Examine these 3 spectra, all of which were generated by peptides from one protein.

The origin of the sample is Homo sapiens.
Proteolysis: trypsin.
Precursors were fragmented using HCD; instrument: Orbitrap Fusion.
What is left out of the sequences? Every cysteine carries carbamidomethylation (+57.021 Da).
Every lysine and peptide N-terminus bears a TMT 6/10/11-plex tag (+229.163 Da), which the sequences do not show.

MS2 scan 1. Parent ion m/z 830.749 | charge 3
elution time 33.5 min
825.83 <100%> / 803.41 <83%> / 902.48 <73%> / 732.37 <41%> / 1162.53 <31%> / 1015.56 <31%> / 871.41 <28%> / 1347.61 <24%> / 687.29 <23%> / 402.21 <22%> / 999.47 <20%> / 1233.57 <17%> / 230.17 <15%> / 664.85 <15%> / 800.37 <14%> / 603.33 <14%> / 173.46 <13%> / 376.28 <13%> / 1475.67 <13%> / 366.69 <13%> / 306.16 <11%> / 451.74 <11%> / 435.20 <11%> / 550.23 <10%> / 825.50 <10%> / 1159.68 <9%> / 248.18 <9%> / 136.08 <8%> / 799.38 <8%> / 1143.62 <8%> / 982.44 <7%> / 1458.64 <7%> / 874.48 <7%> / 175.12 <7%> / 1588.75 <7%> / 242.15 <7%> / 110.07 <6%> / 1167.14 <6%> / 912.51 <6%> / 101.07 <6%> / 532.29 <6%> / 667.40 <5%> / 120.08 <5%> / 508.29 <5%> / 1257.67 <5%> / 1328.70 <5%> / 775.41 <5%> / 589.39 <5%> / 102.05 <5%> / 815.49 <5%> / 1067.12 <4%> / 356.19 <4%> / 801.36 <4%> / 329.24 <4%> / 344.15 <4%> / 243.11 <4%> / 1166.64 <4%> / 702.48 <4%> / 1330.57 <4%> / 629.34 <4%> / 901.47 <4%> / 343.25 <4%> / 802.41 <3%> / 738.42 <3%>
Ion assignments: 101.07 is imm Q, 102.05 is imm E, 110.07 is imm H, 136.08 is imm Y, 175.12 is y1, 230.17 is tag ion, 242.15 is internal LQ, 243.11 is internal QN, 306.16 is y2, 344.15 is y5++, 356.19 is internal LQN, 435.20 is y3, 532.29 is b4, 550.23 is y4, 603.33 is b5, 687.29 is y5, 732.37 is b6, 775.41 is a7, 800.37 is y6, 803.41 is b7, 871.41 is y7, 874.48 is a8, 902.48 is b8, 982.44 is y8-NH3, 999.47 is y8, 1015.56 is b9, 1143.62 is b10, 1162.53 is y9, 1233.57 is y10, 1257.67 is b11, 1328.70 is b12, 1330.57 is y11-NH3, 1347.61 is y11, 1458.64 is y12-NH3, 1475.67 is y12, 1588.75 is y13
Rank 1: GTGSAEAVLQNAYQAIHN(deam)EMR
Assignment confidence: very strong, 99%

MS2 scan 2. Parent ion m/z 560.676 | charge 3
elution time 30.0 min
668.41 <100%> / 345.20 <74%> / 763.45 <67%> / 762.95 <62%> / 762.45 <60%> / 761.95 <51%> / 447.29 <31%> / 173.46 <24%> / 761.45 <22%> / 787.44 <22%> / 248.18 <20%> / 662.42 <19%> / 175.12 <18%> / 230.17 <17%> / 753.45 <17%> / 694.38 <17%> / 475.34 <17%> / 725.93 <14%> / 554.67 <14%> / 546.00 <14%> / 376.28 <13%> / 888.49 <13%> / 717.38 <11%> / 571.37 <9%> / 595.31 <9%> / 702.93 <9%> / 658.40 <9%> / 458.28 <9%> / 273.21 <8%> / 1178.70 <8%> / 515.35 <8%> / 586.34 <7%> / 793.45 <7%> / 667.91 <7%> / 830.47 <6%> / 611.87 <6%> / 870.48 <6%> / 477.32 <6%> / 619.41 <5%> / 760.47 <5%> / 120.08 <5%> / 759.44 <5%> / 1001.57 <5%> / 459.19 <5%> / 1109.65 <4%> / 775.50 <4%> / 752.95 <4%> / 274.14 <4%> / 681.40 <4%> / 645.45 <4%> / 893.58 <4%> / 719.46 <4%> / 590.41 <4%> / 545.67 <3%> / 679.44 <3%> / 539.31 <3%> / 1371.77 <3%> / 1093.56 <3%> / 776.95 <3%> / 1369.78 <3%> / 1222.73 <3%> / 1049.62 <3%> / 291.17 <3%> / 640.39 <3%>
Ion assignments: 120.08 is imm F, 175.12 is y1, 230.17 is tag ion, 345.20 is b1, 447.29 is y5++, 458.28 is b2, 515.35 is y2-NH3, 554.67 is parent-H2O+++, 571.37 is b3, 611.87 is y8++, 640.39 is b4-H2O, 658.40 is b4, 662.42 is y3-NH3, 668.41 is y9++, 679.44 is y3, 719.46 is internal TIFK, 753.45 is b9++, 759.44 is a5, 775.50 is y4-NH3, 787.44 is b5, 870.48 is b6-H2O, 888.49 is b6, 893.58 is y5, 1001.57 is b7, 1109.65 is y7, 1222.73 is y8
Rank 1: N(deam)LLSETIFKR
Assignment confidence: very strong, 99%

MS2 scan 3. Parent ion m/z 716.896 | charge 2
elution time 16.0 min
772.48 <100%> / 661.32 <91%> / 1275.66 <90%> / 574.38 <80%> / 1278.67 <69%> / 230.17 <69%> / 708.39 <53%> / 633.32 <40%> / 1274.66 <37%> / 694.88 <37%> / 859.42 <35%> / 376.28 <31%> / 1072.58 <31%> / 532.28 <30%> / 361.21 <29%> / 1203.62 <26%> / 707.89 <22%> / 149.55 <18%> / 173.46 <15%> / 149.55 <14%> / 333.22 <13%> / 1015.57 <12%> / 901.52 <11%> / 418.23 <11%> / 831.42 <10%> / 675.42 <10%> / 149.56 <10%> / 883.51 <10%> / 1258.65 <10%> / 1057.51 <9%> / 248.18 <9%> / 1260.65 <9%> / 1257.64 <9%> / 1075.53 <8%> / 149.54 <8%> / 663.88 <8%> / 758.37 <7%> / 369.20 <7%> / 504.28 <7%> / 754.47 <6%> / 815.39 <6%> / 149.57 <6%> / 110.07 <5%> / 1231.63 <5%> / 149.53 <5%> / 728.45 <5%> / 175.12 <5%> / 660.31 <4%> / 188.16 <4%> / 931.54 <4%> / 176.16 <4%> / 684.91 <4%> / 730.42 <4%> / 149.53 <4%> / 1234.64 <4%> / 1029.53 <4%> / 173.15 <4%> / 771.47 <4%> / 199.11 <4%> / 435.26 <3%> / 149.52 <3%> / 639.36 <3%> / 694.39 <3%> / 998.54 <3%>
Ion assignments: 199.11 is internal PT, 230.17 is tag ion, 333.22 is a1, 361.21 is b1, 376.28 is y1, 418.23 is b2, 504.28 is a3, 532.28 is b3, 574.38 is y3, 633.32 is a4, 661.32 is b4, 675.42 is y4, 707.89 is parent-H2O++, 708.39 is parent-NH3++, 754.47 is y5-H2O, 758.37 is b5, 772.48 is y5, 831.42 is a6, 859.42 is b6, 883.51 is y6-H2O, 901.52 is y6, 998.54 is y7-NH3, 1015.57 is y7, 1029.53 is a8, 1057.51 is b8, 1072.58 is y8
Rank 1: MGNEPTPTK
Assignment confidence: very strong, 99%

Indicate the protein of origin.
A-kinase anchor protein 3 (AKAP3, O75969).

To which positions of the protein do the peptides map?
MGNEPTPTK (161-169), NLLSETIFKR (600-609), GTGSAEAVLQNAYQAIHNEMR (722-742).

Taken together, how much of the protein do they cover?
Coverage = 40/853 residues = 5%.